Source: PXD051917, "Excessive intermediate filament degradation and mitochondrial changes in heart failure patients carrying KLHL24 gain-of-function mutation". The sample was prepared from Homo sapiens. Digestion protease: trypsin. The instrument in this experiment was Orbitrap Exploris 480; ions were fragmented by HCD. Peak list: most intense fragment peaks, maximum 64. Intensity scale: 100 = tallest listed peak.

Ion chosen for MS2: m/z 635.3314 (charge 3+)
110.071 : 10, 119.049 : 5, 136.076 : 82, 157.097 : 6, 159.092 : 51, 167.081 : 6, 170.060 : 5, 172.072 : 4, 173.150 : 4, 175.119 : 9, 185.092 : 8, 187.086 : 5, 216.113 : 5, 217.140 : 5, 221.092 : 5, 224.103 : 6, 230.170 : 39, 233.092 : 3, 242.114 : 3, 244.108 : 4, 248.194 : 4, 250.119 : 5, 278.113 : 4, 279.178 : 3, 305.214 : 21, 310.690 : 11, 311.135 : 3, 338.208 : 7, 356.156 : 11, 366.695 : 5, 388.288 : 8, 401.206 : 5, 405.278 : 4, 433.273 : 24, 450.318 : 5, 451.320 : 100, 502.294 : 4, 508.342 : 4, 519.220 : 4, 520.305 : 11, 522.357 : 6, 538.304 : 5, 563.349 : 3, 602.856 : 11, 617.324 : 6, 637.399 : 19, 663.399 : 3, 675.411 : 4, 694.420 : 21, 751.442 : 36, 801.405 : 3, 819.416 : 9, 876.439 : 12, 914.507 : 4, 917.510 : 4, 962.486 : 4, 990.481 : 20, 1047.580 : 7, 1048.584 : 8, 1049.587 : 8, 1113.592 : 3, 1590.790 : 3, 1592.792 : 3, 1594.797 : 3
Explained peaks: 136.08 is immonium Y; 157.10 is int(PS-CO); 159.09 is immonium W; 167.08 is int(PS-H2O); 172.07 is int(GN); 185.09 is int(PS); 216.11 is int(GW-CO); 221.09 is int(YG); 224.10 is int(PSG-H2O); 242.11 is int(PSG); 244.11 is int(GW); 250.12 is int(NY-CO); 278.11 is int(NY); 305.21 is tag ion; 310.69 is y2-NH3²⁺; 356.16 is int(PSGN); 405.28 is a1; 433.27 is b1; 451.32 is y1; 502.29 is b2-H2O; 519.22 is int(PSGNY); 520.31 is b2; 617.32 is b3-H2O; 637.40 is y2; 694.42 is y3; 751.44 is y4; 801.41 is b5-H2O; 819.42 is b5; 876.44 is b6; 914.51 is y5; 962.49 is a7; 990.48 is b7
Best match: [TMTpro]-QSDPSGNYGGWK[TMTpro]
Reliability: very strong
Modifications: a TMTpro tag on the N-terminus and a TMTpro tag on K12 | Molecular formula: C72[13C]14H128N18[15N]4O26 | Calculated monoisotopic mass: 1902.9721 Da | Matched intensity: 72% | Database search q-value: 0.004 | Source protein: Proteasome subunit alpha type-4 (PSMA4, P25789) | Protein's organism: Homo sapiens | Precursor neutral mass: 1902.972 Da | Residues whose order the peaks leave open: D3-S5